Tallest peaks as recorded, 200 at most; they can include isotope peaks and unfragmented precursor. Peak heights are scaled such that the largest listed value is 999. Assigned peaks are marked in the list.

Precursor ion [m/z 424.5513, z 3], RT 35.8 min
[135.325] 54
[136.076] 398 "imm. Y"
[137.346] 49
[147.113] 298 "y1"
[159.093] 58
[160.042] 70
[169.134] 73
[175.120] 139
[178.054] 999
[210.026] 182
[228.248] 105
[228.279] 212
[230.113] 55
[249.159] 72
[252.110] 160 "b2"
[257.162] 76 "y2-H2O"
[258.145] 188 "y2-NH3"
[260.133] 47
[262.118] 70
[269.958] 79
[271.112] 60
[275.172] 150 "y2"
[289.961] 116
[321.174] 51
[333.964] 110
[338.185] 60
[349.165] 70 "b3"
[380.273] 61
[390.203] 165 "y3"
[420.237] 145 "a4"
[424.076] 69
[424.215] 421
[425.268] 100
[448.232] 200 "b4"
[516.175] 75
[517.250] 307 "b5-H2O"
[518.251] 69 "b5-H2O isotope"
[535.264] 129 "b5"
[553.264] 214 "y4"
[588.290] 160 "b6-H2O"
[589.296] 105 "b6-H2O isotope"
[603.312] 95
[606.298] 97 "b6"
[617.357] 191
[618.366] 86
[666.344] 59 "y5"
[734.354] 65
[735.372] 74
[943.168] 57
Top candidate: H[Carbamidomethyl]GPVSAIYDQK, probability 45%; else [Carbamidomethyl]-HGPVSAIYDQK, probability 30%
Precursor neutral mass: 1270.632 Da

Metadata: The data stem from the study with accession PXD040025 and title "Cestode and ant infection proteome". This sample is of Temnothorax nylanderi origin. The study asks how the cestode Anomotaenia brevis changes its ant intermediate host Temnothorax nylanderi, which lives longer and changes behaviour and colour when infected. Haemolymph proteomes of infected ants and uninfected ants were compared to find parasite-secreted proteins and shifts in host proteins. The protease used was trypsin. Instrument: Q Exactive HF, HCD.